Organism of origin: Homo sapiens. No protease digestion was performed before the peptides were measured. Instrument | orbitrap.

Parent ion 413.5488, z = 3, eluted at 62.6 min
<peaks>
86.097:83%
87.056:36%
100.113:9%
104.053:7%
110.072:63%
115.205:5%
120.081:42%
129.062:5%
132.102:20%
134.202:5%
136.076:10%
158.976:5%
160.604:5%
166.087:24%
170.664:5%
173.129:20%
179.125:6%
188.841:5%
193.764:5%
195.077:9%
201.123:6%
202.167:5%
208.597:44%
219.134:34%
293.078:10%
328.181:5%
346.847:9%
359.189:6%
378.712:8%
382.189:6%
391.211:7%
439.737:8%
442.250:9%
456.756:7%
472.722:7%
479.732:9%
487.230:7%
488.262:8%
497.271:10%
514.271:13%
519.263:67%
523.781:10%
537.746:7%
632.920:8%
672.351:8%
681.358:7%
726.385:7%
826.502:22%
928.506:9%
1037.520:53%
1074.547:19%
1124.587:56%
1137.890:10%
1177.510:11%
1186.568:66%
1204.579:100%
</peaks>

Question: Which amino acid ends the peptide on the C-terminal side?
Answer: Leucine or isoleucine, written L/I.

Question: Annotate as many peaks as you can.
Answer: imm. L/I (86.097), a1 (87.056), imm. M (104.053), imm. H (110.072), y1 (132.102), b2-NH3 (195.077), y2-H2O (201.123), y2 (219.134), y6++ (378.712), IMH internal (382.189), y8++ (456.756), y4 (487.230), y9++ (514.271), y10 (1124.587)

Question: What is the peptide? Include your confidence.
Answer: NPDGVRIMHSL (confidence 0.99)

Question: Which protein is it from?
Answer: Tetratricopeptide repeat protein 7A (TTC7A, Q9ULT0), residues 775 to 785.

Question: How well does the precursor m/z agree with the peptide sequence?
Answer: Expected m/z 413.5485; deviation +0.7 ppm.

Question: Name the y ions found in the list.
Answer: y1, y2, y4, y6, y8, y9 and y10.